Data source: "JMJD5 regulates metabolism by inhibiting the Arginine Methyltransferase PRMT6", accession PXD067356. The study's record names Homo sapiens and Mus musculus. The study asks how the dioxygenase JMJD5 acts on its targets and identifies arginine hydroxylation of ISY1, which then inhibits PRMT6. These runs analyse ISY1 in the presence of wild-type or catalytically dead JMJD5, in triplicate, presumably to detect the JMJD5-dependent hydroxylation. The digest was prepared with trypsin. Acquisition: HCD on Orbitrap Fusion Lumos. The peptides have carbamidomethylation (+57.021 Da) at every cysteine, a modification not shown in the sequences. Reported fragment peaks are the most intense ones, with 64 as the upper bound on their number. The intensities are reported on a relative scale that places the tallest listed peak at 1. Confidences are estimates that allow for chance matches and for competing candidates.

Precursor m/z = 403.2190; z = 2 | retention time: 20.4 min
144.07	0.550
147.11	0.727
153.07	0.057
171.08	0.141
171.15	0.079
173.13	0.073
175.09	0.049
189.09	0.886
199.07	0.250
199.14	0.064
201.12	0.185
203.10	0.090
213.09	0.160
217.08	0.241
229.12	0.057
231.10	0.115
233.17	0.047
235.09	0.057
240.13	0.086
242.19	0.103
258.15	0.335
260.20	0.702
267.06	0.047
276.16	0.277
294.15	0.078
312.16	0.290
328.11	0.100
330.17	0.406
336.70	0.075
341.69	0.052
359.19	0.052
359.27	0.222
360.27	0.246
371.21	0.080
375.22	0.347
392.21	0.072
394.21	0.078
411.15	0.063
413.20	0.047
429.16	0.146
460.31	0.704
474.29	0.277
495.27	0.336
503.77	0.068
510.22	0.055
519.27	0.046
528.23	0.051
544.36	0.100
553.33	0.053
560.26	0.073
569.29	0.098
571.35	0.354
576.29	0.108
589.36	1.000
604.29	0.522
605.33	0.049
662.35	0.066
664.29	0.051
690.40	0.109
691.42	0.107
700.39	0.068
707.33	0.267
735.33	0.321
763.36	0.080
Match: DTETVLK
Posterior probability: 99%
Elemental formula: C34H60N8O14
Monoisotopic mass: 804.4229 Da
Error: +0.7 ppm
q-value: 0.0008
Measured neutral mass: 804.423 Da
Fragment ions: 147.11 = y1, 173.13 = internal TV-CO, 189.09 = a2, 199.07 = b2-H2O, 201.12 = internal TV, 203.10 = internal TE-CO, 213.09 = internal TE-H2O, 217.08 = b2, 231.10 = internal TE, 242.19 = y2-H2O, 260.20 = y2, 312.16 = internal ETV-H2O, 328.11 = b3-H2O, 330.17 = internal ETV, 336.70 = y6-H2O^2+, 359.27 = y3, 394.21 = prec-H2O^2+, 429.16 = b4-H2O, 460.31 = y4, 528.23 = b5-H2O, 571.35 = y5-H2O, 589.36 = y5, 690.40 = y6
Likely also present: AMRSTGMVVEK, 3+, precursor 403.54. Ions: 276.16 = y2, 359.19 = b3, 375.22 = y3, 474.29 = y4, 604.29 = b6, 605.33 = y5, 662.35 = y6, 735.33 = b7